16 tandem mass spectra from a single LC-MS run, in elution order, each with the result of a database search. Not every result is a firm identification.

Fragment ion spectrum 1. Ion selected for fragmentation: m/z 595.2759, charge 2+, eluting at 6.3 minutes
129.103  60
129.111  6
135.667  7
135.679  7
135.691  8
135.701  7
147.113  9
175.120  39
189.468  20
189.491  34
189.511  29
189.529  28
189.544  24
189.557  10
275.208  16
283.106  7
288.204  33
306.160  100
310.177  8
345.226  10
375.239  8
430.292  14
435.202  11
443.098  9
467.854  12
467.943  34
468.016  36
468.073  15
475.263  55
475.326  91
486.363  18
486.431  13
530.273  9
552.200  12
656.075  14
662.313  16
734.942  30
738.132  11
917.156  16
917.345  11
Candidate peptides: unidentified

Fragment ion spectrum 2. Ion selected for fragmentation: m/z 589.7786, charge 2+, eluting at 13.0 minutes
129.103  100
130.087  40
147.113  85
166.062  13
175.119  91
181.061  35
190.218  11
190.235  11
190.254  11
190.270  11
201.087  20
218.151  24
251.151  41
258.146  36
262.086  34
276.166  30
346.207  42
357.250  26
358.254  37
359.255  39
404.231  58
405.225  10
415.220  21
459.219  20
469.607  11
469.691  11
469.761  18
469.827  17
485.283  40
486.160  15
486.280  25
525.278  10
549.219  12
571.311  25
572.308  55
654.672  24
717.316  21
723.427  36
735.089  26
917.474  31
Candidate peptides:
- NM(ox)SQEQVAQK	45%
- none of these	55%
Fragment annotation: 129.103 = y1-H2O; 130.087 = y1-NH3; 147.113 = y1; 258.146 = y2-NH3; 262.086 = b2; 346.207 = y3; 917.474 = y8

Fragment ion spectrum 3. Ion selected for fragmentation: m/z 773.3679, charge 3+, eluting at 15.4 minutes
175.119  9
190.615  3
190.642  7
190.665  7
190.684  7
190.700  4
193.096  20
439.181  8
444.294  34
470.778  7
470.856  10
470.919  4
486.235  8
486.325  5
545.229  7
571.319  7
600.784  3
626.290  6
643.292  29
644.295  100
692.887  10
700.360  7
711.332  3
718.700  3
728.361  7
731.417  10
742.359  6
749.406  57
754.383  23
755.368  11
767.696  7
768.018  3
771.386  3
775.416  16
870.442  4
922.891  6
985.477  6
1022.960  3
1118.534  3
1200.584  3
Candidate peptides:
- RSEVVESTTESQDKENSHQK	90%
Chemical formula: C92H152N30O40
Calculated monoisotopic mass: 2317.0782 Da
Residues the ladder does not order: R1-V5, S7-E10, S11-Q12, E15-K20
Fragment annotation: 486.235 = b9-H2O^2; 571.319 = b5; 600.784 = y10^2; 700.360 = b6; 742.359 = y6; 767.696 = p-NH3^3; 870.442 = y7; 985.477 = y8; 1118.534 = b10; 1200.584 = y10

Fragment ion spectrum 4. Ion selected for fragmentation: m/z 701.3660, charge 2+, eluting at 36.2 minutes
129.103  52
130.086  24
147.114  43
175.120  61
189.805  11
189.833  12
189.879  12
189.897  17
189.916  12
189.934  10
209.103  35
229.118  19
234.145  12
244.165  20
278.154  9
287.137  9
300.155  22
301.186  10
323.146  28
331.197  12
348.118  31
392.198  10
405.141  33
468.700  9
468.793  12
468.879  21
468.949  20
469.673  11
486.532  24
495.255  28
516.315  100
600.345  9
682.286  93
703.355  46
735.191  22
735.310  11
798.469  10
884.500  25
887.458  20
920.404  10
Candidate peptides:
- GTDTQTPAVLSPSK	55%
- none of these	45%
Fragment annotation: 129.103 = y1-H2O; 130.086 = y1-NH3; 147.114 = y1; 234.145 = y2; 331.197 = y3; 798.469 = y8

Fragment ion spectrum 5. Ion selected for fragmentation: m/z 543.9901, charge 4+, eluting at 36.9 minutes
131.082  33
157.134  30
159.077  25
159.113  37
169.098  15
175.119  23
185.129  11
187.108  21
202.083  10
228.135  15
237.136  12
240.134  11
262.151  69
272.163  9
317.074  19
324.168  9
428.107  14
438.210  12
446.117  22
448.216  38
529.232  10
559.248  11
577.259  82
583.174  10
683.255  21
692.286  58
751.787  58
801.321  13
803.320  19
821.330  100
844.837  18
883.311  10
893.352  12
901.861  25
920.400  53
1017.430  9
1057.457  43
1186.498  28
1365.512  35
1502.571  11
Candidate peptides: no confident match

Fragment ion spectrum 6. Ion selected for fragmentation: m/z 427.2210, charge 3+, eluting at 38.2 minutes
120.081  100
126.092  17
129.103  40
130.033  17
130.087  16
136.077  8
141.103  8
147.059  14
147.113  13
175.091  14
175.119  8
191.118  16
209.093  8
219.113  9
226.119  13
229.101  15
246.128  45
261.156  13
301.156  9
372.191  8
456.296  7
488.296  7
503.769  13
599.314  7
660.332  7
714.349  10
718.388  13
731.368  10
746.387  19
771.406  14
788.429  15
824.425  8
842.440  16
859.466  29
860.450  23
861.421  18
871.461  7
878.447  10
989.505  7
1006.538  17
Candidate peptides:
- C[+71.0371]VFALREENK	90%
Fragment annotation: 120.081 = immonium F; 129.103 = y1-H2O; 130.087 = y1-NH3; 147.059 = a1; 147.113 = y1; 191.118 = int(FA-CO); 219.113 = int(FA); 246.128 = a2; 261.156 = y2; 372.191 = y3-H2O; 488.296 = int(FALR); 503.769 = y8^2; 771.406 = y6-NH3; 788.429 = y6; 842.440 = y7-NH3; 859.466 = y7; 989.505 = y8-NH3; 1006.538 = y8

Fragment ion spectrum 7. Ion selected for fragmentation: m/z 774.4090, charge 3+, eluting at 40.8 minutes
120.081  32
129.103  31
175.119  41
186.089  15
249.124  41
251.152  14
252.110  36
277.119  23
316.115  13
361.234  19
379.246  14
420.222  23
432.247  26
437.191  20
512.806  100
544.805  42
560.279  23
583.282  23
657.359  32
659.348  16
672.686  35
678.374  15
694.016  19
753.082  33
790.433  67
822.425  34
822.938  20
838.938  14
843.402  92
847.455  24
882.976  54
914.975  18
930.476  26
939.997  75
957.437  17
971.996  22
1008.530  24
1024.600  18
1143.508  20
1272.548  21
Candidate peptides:
- KIHNANPELTDGQIQAM(ox)LRR	90%
Chemical formula: C97H165N33O31S
Calculated monoisotopic mass: 2320.2070 Da
Residues the ladder does not order: K1-I2, A5-N6, P7-D11, G12-I14, Q15-R19
Fragment annotation: 175.119 = y1; 361.234 = b3-H2O; 379.246 = b3; 437.191 = int(HNAN); 512.806 = y9-CH4SO^2; 544.805 = y9^2; 678.374 = b6; 694.016 = y18^3; 753.082 = p-CH4SO^3; 790.433 = y6; 822.425 = y14^2; 882.976 = y16-CH4SO^2; 914.975 = y16^2; 939.997 = y17-CH4SO^2; 971.996 = y17^2; 1024.600 = y9-CH4SO
Probably co-isolated: FEEEGNPYYSSAR (2+, m/z 774.84): 277.119 = b2; 420.222 = y4; 583.282 = y5; 843.402 = y7; 1143.508 = y10; 1272.548 = y11

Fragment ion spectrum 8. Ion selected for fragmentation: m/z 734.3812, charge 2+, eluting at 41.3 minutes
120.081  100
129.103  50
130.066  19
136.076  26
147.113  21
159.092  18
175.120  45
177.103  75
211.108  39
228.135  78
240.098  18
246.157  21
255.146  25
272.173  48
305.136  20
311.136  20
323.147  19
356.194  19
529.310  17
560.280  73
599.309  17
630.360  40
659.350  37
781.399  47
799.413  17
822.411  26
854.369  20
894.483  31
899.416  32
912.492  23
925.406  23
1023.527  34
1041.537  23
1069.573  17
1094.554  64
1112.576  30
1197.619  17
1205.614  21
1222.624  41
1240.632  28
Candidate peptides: unidentified

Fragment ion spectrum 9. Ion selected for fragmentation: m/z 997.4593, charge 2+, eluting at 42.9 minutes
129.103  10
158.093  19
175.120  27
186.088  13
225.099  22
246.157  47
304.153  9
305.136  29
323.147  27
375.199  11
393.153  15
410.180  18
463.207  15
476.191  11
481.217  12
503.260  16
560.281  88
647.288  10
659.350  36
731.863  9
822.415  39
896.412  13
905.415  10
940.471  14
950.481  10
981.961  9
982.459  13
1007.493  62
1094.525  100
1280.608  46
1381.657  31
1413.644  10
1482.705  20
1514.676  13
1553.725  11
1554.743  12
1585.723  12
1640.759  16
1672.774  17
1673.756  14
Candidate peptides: unknown

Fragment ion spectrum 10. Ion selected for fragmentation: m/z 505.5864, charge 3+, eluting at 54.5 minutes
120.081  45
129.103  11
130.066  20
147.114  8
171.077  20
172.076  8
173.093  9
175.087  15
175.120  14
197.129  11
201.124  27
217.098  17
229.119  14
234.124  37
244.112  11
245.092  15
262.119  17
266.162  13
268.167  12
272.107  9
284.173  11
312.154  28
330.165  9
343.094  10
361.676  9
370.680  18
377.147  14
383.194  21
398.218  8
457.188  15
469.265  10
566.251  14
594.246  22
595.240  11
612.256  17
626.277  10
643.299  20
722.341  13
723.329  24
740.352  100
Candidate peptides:
- NFDLTAIPC[+71.0371]ANHK	90%
Fragment annotation: 120.081 = immonium F; 129.103 = y1-H2O; 147.114 = y1; 173.093 = int(TA); 201.124 = int(DL-CO); 229.119 = int(DL); 234.124 = a2; 244.112 = int(PC[+71.0371]-CO); 245.092 = b2-NH3; 262.119 = b2; 266.162 = y2-H2O; 272.107 = int(PC[+71.0371]); 284.173 = y2; 312.154 = int(DLT-H2O); 330.165 = int(DLT); 370.680 = y6^2; 377.147 = b3; 398.218 = y3; 457.188 = int(PC[+71.0371]AN); 594.246 = int(PC[+71.0371]ANH); 626.277 = y5-NH3; 643.299 = y5; 723.329 = y6-NH3; 740.352 = y6

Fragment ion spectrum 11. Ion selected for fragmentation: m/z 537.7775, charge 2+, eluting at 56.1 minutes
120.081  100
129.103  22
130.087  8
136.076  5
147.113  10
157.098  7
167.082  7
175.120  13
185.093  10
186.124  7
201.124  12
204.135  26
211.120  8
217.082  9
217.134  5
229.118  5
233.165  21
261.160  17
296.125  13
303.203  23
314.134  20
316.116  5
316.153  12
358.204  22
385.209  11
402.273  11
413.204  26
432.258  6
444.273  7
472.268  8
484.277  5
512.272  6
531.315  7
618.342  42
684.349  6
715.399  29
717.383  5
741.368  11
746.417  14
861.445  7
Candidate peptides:
- (pyro)-QTFPSEVVGK	99%
Chemical formula: C49H75N11O16
Calculated monoisotopic mass: 1073.5393 Da
Residues the ladder does not order: Q1-F3
Fragment annotation: 120.081 = immonium F; 129.103 = y1-H2O; 130.087 = y1-NH3; 147.113 = y1; 157.098 = int(VG); 185.093 = a2; 186.124 = y2-H2O; 201.124 = int(EV-CO); 204.135 = y2; 217.082 = int(SE); 229.118 = int(EV); 296.125 = int(PSE-H2O); 303.203 = y3; 314.134 = int(PSE); 316.153 = int(SEV); 358.204 = y7^2; 385.209 = int(EVVG); 402.273 = y4; 413.204 = int(PSEV); 512.272 = int(PSEVV); 531.315 = y5; 618.342 = y6; 715.399 = y7

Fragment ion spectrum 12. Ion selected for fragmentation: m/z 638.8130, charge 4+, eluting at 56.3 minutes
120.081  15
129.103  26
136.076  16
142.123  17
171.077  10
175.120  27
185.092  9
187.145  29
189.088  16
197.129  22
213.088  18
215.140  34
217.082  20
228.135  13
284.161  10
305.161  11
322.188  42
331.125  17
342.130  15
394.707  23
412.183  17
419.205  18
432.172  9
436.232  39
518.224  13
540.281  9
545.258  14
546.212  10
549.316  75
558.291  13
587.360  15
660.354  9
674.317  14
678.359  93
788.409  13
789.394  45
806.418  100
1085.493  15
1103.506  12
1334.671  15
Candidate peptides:
- ITSENPDEGFKPSSGTVQELNFR	90%
Chemical formula: C110H170N30O40
Calculated monoisotopic mass: 2551.2191 Da
Residues the ladder does not order: I1-T2, S3-N5, P6-K11, P12-V17
Fragment annotation: 120.081 = immonium F; 171.077 = int(TS-H2O); 175.120 = y1; 185.092 = int(PS); 187.145 = a2; 189.088 = int(TS); 197.129 = b2-H2O; 213.088 = int(PD); 215.140 = b2; 217.082 = int(SE); 228.135 = int(VQ); 284.161 = b3-H2O; 305.161 = y2-NH3; 322.188 = y2; 331.125 = int(SEN); 342.130 = int(PDE); 394.707 = y6-H2O^2; 419.205 = y3-NH3; 432.172 = int(TSEN); 436.232 = y3; 545.258 = b5; 549.316 = y4; 660.354 = y5-H2O; 674.317 = int(PDEGFK); 678.359 = y5; 788.409 = y6-H2O; 789.394 = y6-NH3; 806.418 = y6; 1334.671 = y12

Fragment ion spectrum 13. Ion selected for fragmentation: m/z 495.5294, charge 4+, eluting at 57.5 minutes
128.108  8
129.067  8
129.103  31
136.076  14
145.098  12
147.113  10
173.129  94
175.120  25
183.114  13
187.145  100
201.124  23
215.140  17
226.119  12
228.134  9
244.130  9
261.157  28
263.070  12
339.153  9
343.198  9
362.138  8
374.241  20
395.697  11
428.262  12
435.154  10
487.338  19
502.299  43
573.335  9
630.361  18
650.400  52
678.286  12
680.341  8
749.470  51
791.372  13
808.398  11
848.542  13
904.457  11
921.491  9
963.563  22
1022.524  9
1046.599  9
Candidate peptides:
- TIQVENSHLILTGAGALNK	99%
Chemical formula: C86H147N25O28
Calculated monoisotopic mass: 1978.0847 Da
Residues the ladder does not order: T1-I2, V4-L9, I10-T12, G15-A16
Fragment annotation: 129.103 = y1-H2O; 147.113 = y1; 187.145 = a2; 215.140 = b2; 244.130 = y2-NH3; 261.157 = y2; 343.198 = b3; 374.241 = y3; 502.299 = y5; 573.335 = y6; 630.361 = y7; 1022.524 = b9
Probably co-isolated: TVTAM(ox)DVVYALKR (3+, m/z 494.94): 175.120 = y1; 201.124 = b2; 487.338 = y4; 650.400 = y5; 749.470 = y6; 848.542 = y7; 963.563 = y8

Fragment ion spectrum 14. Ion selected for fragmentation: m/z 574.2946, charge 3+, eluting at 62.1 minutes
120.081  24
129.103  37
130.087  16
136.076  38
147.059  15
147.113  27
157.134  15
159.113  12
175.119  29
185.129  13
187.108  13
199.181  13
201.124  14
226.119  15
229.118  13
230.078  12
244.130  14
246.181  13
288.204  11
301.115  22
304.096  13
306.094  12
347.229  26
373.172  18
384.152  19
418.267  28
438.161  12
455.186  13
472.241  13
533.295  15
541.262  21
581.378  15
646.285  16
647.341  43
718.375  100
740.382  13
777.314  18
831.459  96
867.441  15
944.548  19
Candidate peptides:
- VSGVEC[+71.0371]MIIANDATVK	90%
Fragment annotation: 129.103 = y1-H2O; 130.087 = y1-NH3; 147.113 = y1; 157.134 = int(IA-CO); 159.113 = a2; 185.129 = int(IA); 187.108 = b2; 201.124 = y4-NH3^2; 226.119 = b3-H2O; 229.118 = int(VE); 230.078 = int(ND); 244.130 = b3; 246.181 = y2; 301.115 = int(AND); 304.096 = int(EC[+71.0371]); 306.094 = int(C[+71.0371]M); 347.229 = y3; 373.172 = int(SGVE); 418.267 = y4; 472.241 = b5; 533.295 = y5; 646.285 = b6; 647.341 = y6; 718.375 = y7; 831.459 = y8; 944.548 = y9

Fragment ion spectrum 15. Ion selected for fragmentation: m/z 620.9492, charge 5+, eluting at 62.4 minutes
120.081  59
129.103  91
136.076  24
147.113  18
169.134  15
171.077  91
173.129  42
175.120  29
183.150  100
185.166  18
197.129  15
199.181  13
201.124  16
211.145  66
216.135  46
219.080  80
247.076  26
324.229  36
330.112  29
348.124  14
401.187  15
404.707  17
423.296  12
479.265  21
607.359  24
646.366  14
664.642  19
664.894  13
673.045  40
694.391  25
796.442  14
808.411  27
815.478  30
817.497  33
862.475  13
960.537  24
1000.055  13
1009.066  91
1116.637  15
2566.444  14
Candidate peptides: no confident match

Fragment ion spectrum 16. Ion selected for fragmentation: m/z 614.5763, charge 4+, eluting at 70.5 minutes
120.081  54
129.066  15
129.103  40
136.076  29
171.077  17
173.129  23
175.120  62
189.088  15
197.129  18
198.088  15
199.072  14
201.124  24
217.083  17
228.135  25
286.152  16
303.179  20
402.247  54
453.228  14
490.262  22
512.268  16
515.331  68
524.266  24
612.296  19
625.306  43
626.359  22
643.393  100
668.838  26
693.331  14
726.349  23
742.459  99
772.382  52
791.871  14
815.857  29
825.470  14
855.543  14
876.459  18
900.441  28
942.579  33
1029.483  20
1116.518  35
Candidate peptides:
- KSEREVFFM(ox)NTQSIVQLVQR	99%
Chemical formula: C107H175N31O33S
Calculated monoisotopic mass: 2454.2689 Da
Residues the ladder does not order: K1-F7, M9-T11
Fragment annotation: 120.081 = immonium F; 173.129 = int(SI-CO); 175.120 = y1; 189.088 = int(SE-CO); 199.072 = int(SE-H2O); 201.124 = int(SI); 217.083 = int(SE); 228.135 = int(VQ); 286.152 = y2-NH3; 303.179 = y2; 402.247 = y3; 512.268 = b8^2; 515.331 = y4; 626.359 = y5-NH3; 643.393 = y5; 693.331 = b11^2; 742.459 = y6; 791.871 = b13-H2O^2; 855.543 = y7; 876.459 = b7; 942.579 = y8

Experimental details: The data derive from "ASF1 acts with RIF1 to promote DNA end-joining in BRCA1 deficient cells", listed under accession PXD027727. The specimen is from Homo sapiens. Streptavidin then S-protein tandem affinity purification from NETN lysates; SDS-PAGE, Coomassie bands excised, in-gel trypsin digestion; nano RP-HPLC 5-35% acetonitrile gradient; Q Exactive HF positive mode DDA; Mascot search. Sample details: strain: HEK293T; material: cells; genotype: SFB tag knock-in at endogenous RIF1 N-terminus; treatment: bait: SFB-RIF1; extract: soluble fraction, tandem affinity purification. Cleavage enzyme: trypsin. Instrument: Q Exactive HF (fragmentation by HCD).